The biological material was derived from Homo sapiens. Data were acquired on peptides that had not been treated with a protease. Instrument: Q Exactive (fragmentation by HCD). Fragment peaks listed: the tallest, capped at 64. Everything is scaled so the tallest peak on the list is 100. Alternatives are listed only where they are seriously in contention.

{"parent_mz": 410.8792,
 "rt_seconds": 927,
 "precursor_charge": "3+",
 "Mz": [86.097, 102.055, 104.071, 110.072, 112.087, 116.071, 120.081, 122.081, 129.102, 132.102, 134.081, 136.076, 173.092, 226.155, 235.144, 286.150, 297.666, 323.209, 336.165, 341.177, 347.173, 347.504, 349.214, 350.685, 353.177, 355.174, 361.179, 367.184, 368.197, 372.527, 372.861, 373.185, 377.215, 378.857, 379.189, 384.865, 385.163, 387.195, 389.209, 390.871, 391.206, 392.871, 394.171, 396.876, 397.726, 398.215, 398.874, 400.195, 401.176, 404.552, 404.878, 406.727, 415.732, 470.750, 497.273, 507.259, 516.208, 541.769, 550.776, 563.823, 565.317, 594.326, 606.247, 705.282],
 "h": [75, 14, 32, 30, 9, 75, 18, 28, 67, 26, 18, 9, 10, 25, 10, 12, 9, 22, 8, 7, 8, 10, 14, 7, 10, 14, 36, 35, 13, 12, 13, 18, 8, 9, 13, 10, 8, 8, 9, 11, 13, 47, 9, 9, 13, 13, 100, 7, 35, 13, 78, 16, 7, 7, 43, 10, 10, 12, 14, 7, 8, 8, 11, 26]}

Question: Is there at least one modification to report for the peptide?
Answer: The answer is no.

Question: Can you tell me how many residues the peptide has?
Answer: The peptide is 9 residues long.

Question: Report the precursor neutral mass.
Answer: With 1.00728 as the proton mass, (m/z − 1.00728) × 3 = 1229.616 Da.

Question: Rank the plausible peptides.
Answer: {"REDDRDRRL": "85%"}

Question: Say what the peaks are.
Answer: 86.097 is imm L/I, 102.055 is imm E, 112.087 is imm R-NH3, 132.102 is y1, 286.150 is b2, 349.214 is y5-H2O²⁺, 373.185 is a3, 385.163 is b6-H2O²⁺, 394.171 is b6²⁺, 401.176 is b3, 404.878 is precursor-H2O³⁺, 406.727 is y6-H2O²⁺, 415.732 is y6²⁺, 516.208 is b4

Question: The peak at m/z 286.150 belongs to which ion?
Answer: The peak at m/z 286.150 comes from b2, that is, the first 2 residues (RE), charge 1+.

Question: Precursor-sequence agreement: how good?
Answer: The deviation from the calculated m/z of 410.8814 is -5.5 ppm.

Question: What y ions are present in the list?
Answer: y1 and y6.